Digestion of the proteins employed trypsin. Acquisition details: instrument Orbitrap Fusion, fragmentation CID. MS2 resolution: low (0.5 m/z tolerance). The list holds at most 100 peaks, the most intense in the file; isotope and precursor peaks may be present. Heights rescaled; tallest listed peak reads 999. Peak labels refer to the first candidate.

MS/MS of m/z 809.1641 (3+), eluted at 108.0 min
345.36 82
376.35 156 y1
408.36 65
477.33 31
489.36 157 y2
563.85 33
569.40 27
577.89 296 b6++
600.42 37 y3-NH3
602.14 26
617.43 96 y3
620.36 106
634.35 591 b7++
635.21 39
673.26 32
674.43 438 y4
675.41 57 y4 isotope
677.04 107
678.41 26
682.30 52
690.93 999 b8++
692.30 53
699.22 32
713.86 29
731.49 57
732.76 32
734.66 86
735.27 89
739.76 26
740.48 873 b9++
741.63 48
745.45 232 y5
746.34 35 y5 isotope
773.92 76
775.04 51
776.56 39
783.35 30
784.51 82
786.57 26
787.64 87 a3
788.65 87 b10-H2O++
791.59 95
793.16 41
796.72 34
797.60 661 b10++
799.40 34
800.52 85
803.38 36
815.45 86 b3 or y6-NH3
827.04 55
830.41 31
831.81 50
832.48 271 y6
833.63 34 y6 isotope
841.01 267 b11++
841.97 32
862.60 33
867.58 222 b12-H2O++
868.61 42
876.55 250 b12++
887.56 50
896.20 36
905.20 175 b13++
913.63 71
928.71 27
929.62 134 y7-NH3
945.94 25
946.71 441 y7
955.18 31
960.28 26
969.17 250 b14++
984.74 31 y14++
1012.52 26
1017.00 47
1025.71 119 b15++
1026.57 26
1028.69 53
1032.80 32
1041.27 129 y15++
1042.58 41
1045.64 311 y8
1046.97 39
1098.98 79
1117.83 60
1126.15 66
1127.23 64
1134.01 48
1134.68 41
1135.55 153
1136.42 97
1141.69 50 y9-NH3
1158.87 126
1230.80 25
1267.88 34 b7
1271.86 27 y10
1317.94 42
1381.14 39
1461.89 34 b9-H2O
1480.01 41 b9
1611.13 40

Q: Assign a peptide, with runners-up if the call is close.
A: (+229.16)-DLK(+229.16)PQNLLVNSAGQLK(+229.16) - very strong

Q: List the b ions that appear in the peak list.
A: b6, b7, b8, b9, b10, b11, b12, b13, b14 and b15.